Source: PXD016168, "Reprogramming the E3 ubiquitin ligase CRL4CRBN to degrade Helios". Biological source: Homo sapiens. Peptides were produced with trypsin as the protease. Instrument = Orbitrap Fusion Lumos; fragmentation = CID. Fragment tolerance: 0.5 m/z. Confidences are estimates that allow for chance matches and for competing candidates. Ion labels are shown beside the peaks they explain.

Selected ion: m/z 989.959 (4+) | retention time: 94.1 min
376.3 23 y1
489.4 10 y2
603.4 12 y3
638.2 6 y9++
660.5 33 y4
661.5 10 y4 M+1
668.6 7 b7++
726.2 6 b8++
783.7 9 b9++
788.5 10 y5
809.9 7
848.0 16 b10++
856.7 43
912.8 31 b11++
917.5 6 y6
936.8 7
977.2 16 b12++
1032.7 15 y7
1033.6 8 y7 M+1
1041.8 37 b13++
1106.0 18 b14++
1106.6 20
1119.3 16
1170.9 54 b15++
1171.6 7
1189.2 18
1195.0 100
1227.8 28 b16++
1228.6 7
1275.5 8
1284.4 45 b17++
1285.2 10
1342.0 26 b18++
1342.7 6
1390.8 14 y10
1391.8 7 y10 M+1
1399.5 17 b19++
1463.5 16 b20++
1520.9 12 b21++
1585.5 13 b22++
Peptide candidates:
1. [+229.1629]-K[+229.1629]FVEEEDDDEEEEEENLDDQDEQGNLK[+229.1629] [almost certain]
Modifications: a TMT 6/10/11-plex tag on the N-terminus, a TMT 6/10/11-plex tag on K1 and a TMT 6/10/11-plex tag on K27; Calculated mass: 3955.8063 Da; Intensity explained: 67%; Bonds covered: 20 of 26; Protein: Transcription elongation factor SPT6 (SUPT6H, Q7KZ85); Taxon: Homo sapiens; Measured neutral mass: 3955.807 Da